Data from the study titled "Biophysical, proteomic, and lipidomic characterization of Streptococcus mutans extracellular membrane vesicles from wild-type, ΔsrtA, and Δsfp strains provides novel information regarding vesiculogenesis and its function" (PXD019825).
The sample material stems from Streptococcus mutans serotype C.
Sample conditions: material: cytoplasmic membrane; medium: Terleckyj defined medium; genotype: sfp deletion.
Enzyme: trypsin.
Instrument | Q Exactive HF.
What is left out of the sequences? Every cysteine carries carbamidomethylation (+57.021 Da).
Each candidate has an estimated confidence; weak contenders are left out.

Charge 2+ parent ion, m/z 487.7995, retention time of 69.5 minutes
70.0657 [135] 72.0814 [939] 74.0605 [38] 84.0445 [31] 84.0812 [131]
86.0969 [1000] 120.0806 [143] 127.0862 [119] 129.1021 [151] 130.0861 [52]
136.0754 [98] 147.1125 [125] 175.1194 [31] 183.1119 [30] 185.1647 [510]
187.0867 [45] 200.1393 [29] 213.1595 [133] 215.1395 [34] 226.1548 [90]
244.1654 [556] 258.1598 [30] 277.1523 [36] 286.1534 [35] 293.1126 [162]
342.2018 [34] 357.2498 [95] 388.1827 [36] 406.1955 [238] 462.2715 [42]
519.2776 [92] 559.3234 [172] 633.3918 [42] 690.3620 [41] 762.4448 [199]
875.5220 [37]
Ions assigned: 147.1125 y1 +K, 244.1654 y2 +P, 357.2498 y3 +L, 633.3918 y5 +YL, 762.4448 y6 +E, 875.5220 y7 +L, 213.1595 b2 +VL, 342.2018 b3 +E, 129.1021 y1-H2O, 130.0861 y1-NH3, 226.1548 y2-H2O, 185.1647 a2, 277.1523 internal YL, 293.1126 internal EY, 406.1955 internal LEY, 519.2776 internal LEYL, 70.0657 Imm-P, 72.0814 Imm-V, 84.0445 Imm-E-H2O, 84.0812 Imm-K-NH3, 86.0969 Imm-L/I, 136.0754 Imm-Y
Leading candidate: VLEYLLPK
Estimated confidence: 99%
Lower-ranked matches: nothing close
Mods: none | Chemical formula: C48H79N9O12 | Calculated monoisotopic mass: 973.5848 Da | Error: -0.4 ppm | Matched intensity: 86% | Cleavages seen: 6 of 7 | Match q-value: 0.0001 | Order taken from the database: Y4-L5